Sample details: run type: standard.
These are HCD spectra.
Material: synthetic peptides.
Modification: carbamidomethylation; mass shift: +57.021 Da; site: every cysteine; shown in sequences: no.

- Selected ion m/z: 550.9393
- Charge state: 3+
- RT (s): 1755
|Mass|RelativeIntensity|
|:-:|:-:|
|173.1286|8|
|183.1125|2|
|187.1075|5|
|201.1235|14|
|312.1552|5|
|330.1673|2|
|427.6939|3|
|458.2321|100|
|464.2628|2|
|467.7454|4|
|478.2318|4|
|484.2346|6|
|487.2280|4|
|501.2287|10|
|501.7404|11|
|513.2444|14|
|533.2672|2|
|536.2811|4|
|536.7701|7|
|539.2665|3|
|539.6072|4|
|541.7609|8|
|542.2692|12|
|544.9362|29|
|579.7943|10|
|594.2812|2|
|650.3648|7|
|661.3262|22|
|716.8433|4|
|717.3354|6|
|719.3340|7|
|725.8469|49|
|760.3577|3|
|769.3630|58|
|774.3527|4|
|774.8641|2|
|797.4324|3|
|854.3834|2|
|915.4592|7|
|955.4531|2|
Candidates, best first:
1. LSEYSHHFVSAFAR, almost certain, 99%
PTMs: none | Chemical formula: C76H107N21O21 | Calculated mass: 1649.7950 Da | Matched intensity: 63% | Cleavages seen: 9 of 13 | Measured neutral mass: 1649.796 Da
Marked peaks:
mz,ion
173.1286,a2
183.1125,b2-H2O
187.1075,int(VS)
201.1235,b2
312.1552,b3-H2O
330.1673,b3
427.6939,b7²⁺
464.2628,y4
467.7454,y8²⁺
484.2346,y12³⁺
501.2287,b8²⁺
513.2444,y13³⁺
536.2811,y9²⁺
541.7609,b9-H2O²⁺
544.9362,precursor-H2O³⁺
579.7943,y10²⁺
594.2812,b10²⁺
650.3648,y6
661.3262,y11²⁺
716.8433,y12-H2O²⁺
717.3354,y12-NH3²⁺
725.8469,y12²⁺
760.3577,y13-H2O²⁺
769.3630,y13²⁺
797.4324,y7
854.3834,b7